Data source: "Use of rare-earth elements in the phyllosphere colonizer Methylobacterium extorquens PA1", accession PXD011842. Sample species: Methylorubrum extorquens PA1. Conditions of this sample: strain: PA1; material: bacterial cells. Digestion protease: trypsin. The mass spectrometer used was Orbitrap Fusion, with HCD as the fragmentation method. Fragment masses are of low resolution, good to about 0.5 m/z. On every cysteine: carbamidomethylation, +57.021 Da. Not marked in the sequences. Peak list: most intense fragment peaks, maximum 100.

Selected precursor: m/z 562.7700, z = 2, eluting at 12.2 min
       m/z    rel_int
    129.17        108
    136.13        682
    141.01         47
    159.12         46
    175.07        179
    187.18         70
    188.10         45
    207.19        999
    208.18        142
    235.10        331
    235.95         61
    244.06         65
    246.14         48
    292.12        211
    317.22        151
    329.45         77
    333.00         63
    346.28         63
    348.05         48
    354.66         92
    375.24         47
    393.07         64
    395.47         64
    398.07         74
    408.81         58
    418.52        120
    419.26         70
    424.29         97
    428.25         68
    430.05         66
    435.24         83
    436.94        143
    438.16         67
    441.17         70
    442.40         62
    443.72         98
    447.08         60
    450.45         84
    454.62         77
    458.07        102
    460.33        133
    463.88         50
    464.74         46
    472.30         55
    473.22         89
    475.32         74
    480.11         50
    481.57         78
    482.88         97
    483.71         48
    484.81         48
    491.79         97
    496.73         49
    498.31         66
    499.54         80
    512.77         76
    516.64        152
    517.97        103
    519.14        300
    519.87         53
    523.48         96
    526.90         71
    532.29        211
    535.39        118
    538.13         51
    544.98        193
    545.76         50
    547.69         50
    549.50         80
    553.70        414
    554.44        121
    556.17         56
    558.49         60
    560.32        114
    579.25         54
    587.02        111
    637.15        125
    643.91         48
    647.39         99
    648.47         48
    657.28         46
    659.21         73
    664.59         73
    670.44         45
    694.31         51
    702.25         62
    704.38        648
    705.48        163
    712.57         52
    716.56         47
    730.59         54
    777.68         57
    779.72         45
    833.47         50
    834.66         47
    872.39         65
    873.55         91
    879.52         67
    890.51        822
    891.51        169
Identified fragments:
- a2, 207.19
- y9, 890.51
- Imm-Y, 136.13
- y7, 704.38
- prec-H2O++, 553.70
- b2, 235.10
- y5, 519.14
- b3, 292.12
- y1, 175.07
- y9 iso1, 891.51
- y7 iso1, 705.48
- y3, 317.22
- y6, 647.39
- b9, 879.52
- y9-H2O, 872.39
- y8, 833.47
- y2, 246.14
- y6 iso1, 648.47
Matches:
  AYGEGQTTAAR (confidence 0.99)
Modified residues: none
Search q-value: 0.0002
Measured neutral mass: 1123.525 Da
Order taken from the database: A1-Y2